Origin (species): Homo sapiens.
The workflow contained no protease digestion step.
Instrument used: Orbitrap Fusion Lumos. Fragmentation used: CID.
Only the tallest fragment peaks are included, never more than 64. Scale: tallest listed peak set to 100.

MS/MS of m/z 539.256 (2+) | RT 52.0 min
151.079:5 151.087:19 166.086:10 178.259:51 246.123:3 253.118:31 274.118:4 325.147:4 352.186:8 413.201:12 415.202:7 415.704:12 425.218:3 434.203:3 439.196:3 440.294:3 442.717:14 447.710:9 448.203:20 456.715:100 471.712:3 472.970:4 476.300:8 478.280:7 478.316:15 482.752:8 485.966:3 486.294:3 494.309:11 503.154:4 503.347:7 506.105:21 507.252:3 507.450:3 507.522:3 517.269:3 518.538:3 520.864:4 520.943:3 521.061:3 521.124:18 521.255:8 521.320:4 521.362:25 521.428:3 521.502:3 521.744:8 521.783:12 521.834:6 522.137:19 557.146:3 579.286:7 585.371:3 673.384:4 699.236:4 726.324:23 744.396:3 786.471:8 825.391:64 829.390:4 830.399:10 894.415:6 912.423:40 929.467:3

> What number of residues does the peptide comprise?
It contains 9 residues.

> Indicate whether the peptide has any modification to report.
Yes. What should be reported: oxidation on M6.

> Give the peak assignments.
y1 at 166.09, y2 at 253.12, y3 at 352.19, b5 at 579.29, b6 at 726.32, b7 at 825.39, b7++ at 413.20, b8 at 912.42, b8++ at 456.72, b8-H2O at 894.42, b8-H2O++ at 447.71, b8-NH3++ at 448.20, parent-CH4SO++ at 507.25

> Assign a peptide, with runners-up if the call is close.
NVHDIM(ox)VSF, 99%

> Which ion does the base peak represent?
The ion observed at m/z 456.715 is b8++. It represents the first 8 residues (NVHDIMVS), charge 2+.

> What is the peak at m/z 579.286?
What appears at m/z 579.286 is b5, namely the first 5 residues (NVHDI), charge 1+.

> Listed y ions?
y1, y2 and y3.